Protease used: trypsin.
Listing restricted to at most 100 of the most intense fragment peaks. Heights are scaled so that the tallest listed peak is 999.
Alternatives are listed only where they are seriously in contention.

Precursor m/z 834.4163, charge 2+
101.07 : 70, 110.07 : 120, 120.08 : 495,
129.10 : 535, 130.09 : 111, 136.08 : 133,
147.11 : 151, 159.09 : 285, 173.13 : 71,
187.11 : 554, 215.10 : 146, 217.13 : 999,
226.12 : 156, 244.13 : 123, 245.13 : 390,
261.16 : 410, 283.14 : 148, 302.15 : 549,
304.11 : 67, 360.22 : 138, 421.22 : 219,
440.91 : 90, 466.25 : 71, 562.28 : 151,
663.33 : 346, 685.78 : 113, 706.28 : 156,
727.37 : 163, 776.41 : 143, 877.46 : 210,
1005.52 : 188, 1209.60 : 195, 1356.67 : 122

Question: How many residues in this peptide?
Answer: 15 amino acid residues.

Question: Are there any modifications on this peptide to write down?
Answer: No, none to report.

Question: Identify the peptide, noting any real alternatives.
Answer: DVPFGFQTITSDVNK, 99%

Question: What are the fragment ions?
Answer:
* 217.13 = int PF-CO
* 187.11 = a2
* 302.15 = int PFG
* 129.10 = y1-H2O
* 120.08 = Imm-F
* 261.16 = y2
* 245.13 = int PF
* 663.33 = y6
* 877.46 = y8
* 1209.60 = y11
* 727.37 = y13^2+
* 147.11 = y1
* 562.28 = y5
* 215.10 = b2
* 776.41 = y7
* 360.22 = y3
* 244.13 = y2-NH3
* 1356.67 = y12
* 130.09 = y1-NH3
* 101.07 = Imm-Q
* 304.11 = int TSD

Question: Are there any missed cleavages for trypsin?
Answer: No.

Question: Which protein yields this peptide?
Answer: Serpin B5 (rCG_24055, A6JSV2), residues 68 to 82.

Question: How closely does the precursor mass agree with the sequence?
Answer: Against the calculated m/z of 834.4174, the error is -1.3 ppm.

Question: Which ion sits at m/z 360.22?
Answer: m/z 360.22 is identified as y3, representing the last 3 residues (VNK), charge 1+.